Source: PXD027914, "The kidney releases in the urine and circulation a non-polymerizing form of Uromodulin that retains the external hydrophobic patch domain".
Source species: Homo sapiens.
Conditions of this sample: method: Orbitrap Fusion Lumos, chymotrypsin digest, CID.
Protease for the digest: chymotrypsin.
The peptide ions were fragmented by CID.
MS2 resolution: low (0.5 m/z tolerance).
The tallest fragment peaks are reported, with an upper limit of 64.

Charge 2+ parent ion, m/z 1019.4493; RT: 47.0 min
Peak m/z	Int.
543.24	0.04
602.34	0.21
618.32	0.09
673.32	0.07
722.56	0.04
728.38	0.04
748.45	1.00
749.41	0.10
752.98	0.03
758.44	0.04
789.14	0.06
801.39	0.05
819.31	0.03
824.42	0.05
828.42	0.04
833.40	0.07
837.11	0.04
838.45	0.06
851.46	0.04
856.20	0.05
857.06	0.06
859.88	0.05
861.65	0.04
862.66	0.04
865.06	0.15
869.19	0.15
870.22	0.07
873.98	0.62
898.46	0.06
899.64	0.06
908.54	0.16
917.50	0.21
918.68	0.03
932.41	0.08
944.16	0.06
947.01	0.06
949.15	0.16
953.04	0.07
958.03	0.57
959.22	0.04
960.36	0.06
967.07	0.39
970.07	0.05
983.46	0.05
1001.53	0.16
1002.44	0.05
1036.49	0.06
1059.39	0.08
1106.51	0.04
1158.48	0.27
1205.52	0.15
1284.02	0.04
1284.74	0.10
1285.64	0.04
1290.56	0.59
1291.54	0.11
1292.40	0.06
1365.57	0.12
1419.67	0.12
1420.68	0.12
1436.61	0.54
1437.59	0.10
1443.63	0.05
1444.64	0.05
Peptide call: LEGEESRMSGEC(cam)APNVSVS
Confidence: 99%
Calculated mass: 2036.8779 Da
Explained intensity: 40%
Bonds covered: 9 of 18
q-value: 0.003
Organism: Homo sapiens
Peptide ends: one end was not made by the enzyme
Order not fixed by the main ion series: L1-E2, G3-R7, S9-E11, P14-V16
Peak identities:
m/z 602.34: y6
m/z 673.32: y7
m/z 801.39: b7
m/z 833.40: y8
m/z 865.06: b16-H2O²⁺
m/z 873.98: b16²⁺
m/z 898.46: y17²⁺
m/z 917.50: b17²⁺
m/z 932.41: b8
m/z 967.07: b18²⁺
m/z 1001.53: b9-H2O or y10-H2O
m/z 1059.39: b10-NH3
m/z 1106.51: y11
m/z 1205.52: b11
m/z 1365.57: b12
m/z 1419.67: b13-NH3
m/z 1420.68: b13-NH3 13C
m/z 1436.61: b13
m/z 1437.59: b13 13C